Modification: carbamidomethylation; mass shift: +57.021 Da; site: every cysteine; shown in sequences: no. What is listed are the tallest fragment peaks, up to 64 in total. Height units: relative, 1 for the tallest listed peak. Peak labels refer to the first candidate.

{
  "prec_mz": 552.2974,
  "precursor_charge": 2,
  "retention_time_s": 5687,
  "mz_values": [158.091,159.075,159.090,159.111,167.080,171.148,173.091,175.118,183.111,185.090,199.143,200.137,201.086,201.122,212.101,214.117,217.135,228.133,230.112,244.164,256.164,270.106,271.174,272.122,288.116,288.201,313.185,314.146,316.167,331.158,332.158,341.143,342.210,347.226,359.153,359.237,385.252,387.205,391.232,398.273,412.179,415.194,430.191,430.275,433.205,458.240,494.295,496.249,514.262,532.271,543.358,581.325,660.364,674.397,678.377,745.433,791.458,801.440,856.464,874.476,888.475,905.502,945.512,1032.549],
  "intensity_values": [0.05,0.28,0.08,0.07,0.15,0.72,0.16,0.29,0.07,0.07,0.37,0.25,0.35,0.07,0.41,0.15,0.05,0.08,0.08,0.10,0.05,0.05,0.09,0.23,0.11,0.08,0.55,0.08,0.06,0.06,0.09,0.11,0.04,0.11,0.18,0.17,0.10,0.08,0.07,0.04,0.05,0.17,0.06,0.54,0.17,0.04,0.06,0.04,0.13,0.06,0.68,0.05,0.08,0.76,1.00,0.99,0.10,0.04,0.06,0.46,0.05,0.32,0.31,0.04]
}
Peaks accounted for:
175.118	y1
288.201	y2
359.237	y3
430.275	y4
543.358	y5
674.397	y6
745.433	y7
874.476	y8
945.512	y9
1032.549	y10
159.075	b2
230.112	b3
359.153	b4
430.191	b5
158.091	y1-NH3
271.174	y2-NH3
342.210	y3-NH3
856.464	y8-H2O
212.101	b3-H2O
341.143	b4-H2O
412.179	b5-H2O
331.158	a4
173.091	int AE-CO
201.086	int AE
256.164	int IAA
270.106	int SAE-H2O
272.122	int AEA
288.116	int SAE
316.167	int AMI
387.205	int AMIA
Proposed peptide: ASAEAMIAAIR, probability 99%
PTMs: none
Monoisotopic mass: 1102.5805 Da
Precursor mass error: -0.2 ppm
Intensity explained: 55%
Bond coverage: 10 of 10
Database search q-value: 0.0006
Stretches of unproven order: none

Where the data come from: Protein digestion was performed with trypsin. What were the spectra measured on? Q Exactive.